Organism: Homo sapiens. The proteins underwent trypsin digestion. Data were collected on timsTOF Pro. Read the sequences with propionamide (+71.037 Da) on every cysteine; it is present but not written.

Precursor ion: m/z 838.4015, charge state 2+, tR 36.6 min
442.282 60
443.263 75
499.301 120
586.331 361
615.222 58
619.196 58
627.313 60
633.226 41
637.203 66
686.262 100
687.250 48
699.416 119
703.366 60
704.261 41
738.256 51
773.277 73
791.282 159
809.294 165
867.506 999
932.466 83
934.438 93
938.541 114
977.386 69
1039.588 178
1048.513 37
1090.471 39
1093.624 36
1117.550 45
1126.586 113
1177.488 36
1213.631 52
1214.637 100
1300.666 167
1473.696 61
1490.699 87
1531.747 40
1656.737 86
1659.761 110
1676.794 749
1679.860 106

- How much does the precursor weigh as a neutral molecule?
  Take the m/z, subtract 1.00728, multiply what remains by 2, and you get 1674.788 Da.

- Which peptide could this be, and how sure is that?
  1. GSGCSCTAPALSGPVAR, probability 99%

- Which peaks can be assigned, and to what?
  y4 442.282 | y5 499.301 | y6 586.331 | b6-H2O 619.196 | b6 637.203 | y7 699.416 | b7 738.256 | b8-H2O 791.282 | b8 809.294 | y9 867.506 | y10 938.541 | b10 977.386 | y11 1039.588 | b11 1090.471 | b12 1177.488 | y12 1213.631 | y13 1300.666 | y15 1531.747

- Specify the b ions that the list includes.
  b6, b7, b8, b10, b11 and b12.

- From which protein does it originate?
  Brefeldin A-inhibited guanine nucleotide-exchange protein 3 (ARFGEF3, Q5TH69), residues 304 to 320.